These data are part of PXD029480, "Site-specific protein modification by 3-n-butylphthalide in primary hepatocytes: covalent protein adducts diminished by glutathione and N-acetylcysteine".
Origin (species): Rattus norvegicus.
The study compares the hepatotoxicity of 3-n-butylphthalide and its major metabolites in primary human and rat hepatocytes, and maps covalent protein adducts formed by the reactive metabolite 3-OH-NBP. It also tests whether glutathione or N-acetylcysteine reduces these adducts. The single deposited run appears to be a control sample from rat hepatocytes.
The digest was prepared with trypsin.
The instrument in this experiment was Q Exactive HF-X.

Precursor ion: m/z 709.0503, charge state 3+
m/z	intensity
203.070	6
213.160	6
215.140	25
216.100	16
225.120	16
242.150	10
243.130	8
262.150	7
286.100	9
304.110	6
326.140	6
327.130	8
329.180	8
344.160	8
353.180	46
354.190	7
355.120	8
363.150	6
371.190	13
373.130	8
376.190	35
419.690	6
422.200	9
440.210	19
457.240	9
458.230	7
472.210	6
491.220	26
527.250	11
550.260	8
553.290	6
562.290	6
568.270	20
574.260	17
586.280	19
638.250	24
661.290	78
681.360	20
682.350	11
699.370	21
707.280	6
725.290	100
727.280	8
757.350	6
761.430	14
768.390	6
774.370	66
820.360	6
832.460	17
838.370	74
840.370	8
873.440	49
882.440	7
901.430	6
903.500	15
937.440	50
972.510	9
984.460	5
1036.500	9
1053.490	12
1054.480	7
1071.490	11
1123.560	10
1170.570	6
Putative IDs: {"TGSTEVGHLIQVAAGSSNLKR": "more likely than not, 65%"}
Neutral mass: 2124.129 Da
Annotation:
203.070	6	?
213.160	6	?
215.140	25	?
216.100	16	?
225.120	16	?
242.150	10	?
243.130	8	?
262.150	7	?
286.100	9	?
304.110	6	?
326.140	6	?
327.130	8	?
329.180	8	?
344.160	8	?
353.180	46	?
354.190	7	?
355.120	8	?
363.150	6	?
371.190	13	?
373.130	8	?
376.190	35	?
419.690	6	?
422.200	9	?
440.210	19	?
457.240	9	?
458.230	7	?
472.210	6	?
491.220	26	?
527.250	11	?
550.260	8	?
553.290	6	b11-18^2
562.290	6	b11^2
568.270	20	?
574.260	17	?
586.280	19	?
638.250	24	?
661.290	78	?
681.360	20	?
682.350	11	?
699.370	21	?
707.280	6	?
725.290	100	?
727.280	8	?
757.350	6	?
761.430	14	y7
768.390	6	?
774.370	66	?
820.360	6	?
832.460	17	y8
838.370	74	?
840.370	8	?
873.440	49	?
882.440	7	b9
901.430	6	?
903.500	15	y9
937.440	50	?
972.510	9	?
984.460	5	?
1036.500	9	?
1053.490	12	?
1054.480	7	?
1071.490	11	?
1123.560	10	b11
1170.570	6	?